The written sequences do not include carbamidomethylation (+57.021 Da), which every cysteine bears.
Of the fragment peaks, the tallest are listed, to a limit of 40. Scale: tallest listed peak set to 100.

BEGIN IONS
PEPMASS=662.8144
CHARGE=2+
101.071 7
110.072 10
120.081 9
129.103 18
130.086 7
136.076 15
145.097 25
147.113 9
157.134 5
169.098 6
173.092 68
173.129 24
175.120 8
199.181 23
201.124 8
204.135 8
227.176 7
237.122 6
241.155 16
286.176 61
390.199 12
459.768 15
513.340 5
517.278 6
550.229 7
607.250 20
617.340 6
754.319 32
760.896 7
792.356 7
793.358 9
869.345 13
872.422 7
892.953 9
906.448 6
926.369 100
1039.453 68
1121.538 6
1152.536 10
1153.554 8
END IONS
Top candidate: TAIIGDFGCGEGK
Confidence: 99%
Not ruled out: none in contention
Elemental formula: C56H89N15O20S
Monoisotopic mass: 1323.6129 Da
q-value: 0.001
Organism: Drosophila melanogaster
Neutral mass: 1323.614 Da
Annotation: 926.369 y9, 173.092 b2, 1039.453 y10, 286.176 b3, 754.319 y7, 145.097 a2, 199.181 internal II-CO, 607.250 y6, 129.103 y1-H2O, 869.345 y8, 390.199 y4, 1152.536 y11, 120.081 F immonium, 147.113 y1, 204.135 y2, 550.229 y5, 227.176 internal II, 130.086 y1-NH3

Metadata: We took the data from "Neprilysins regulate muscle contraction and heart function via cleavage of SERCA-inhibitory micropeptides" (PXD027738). Organism: Drosophila melanogaster. The sample: material: third instar larvae; genotype: mef2-Gal4 > UAS-Nep4A::roGFP (muscle overexpression of GFP-tagged Nep4); treatment: bait: Nep4A::roGFP; extract: anti-GFP pull-down, on-bead tryptic digest. The sample was digested using trypsin. Mass spectrometer: Q Exactive.